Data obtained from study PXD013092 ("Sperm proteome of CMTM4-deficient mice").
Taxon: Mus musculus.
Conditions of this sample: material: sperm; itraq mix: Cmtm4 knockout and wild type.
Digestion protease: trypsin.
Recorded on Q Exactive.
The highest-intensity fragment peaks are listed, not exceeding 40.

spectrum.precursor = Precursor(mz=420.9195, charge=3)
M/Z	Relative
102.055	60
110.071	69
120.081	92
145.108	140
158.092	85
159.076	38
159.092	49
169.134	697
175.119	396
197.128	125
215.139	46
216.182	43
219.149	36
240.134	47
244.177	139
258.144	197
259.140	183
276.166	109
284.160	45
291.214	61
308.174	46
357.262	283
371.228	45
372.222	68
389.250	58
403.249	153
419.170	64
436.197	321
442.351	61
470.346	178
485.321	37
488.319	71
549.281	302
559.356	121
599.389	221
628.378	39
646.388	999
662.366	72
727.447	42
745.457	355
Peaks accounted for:
175.12	y1
276.17	y2
436.20	y3
549.28	y4
662.37	y5
244.18	b1
357.26	b2
470.35	b3
599.39	b4
158.09	y1-NH3
259.14	y2-NH3
419.17	y3-NH3
216.18	a1
442.35	a3
102.06	immonium E
145.11	tag ion
Interpretation: (itraq4)-VLIEILC(cam)TR
Reliability: very strong
Modifications: an iTRAQ 4-plex tag on the N-terminus and carbamidomethylation on C7
Formula: C53[13C]3H101N14[15N]O15S
Monoisotopic mass: 1259.7393 Da
Precursor error: -2.1 ppm
Bond coverage: 8 of 8
Precursor neutral mass: 1259.737 Da
Residues the ladder does not order: none